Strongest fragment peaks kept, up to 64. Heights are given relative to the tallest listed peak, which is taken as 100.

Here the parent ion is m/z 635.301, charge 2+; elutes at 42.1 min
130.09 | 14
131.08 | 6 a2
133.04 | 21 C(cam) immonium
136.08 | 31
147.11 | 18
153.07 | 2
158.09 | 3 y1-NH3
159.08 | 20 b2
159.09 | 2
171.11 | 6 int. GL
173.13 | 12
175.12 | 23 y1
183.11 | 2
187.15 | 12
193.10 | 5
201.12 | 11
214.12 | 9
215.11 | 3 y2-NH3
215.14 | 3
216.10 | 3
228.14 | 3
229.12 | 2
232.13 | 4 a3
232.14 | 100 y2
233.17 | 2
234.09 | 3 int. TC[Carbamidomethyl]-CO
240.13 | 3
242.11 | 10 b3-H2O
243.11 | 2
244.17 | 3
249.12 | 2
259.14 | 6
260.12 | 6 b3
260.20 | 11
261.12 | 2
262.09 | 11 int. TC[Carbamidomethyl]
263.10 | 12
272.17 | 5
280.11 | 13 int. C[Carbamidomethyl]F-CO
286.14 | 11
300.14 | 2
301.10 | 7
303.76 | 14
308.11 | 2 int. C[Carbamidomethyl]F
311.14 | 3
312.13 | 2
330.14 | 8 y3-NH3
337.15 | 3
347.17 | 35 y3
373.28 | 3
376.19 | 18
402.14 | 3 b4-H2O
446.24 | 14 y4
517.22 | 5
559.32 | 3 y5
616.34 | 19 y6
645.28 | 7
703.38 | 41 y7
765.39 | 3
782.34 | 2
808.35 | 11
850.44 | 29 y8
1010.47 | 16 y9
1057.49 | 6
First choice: TGTC[Carbamidomethyl]FSGLVN[Deamidated]GR (0.99)
Modified residues: carbamidomethylation on C4 and deamidation on N10 | Chemical formula: C52H84N16O19S | Explained intensity: 59% | Cleavages seen: 10 of 11 | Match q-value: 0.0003 | Neutral mass: 1268.587 Da

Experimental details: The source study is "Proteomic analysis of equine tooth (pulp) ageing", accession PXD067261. The specimen is from Equus caballus. The sample: material: dental pulp of cheek tooth; extract: guanidine hydrochloride extract. Protease for the digest: trypsin. Acquired on Q Exactive HF.